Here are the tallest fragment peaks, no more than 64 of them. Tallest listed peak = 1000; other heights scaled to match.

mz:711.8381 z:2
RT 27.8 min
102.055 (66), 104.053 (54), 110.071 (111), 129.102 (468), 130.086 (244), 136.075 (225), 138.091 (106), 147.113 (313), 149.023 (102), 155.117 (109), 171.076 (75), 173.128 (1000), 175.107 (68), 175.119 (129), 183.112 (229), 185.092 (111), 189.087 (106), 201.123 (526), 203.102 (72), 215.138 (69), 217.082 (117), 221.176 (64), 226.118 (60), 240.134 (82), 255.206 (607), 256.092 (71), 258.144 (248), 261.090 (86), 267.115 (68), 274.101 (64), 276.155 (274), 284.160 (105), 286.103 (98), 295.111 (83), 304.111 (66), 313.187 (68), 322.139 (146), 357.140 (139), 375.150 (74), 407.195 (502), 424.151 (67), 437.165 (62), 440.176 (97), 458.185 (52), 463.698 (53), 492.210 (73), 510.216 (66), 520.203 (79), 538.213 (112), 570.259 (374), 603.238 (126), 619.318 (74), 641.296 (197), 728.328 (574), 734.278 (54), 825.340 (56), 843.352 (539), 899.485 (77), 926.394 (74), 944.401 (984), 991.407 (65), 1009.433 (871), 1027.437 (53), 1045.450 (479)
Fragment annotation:
129.102  y1-H2O
130.086  y1-NH3
147.113  y1
171.076  b2-H2O
189.087  b2
258.144  y2-NH3
284.160  b3-H2O
Candidate sequences:
- STISNDNITDSQK [about even]
Precursor neutral mass: 1421.662 Da

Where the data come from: Sample: Schistosoma mansoni. Digestion of the proteins employed trypsin.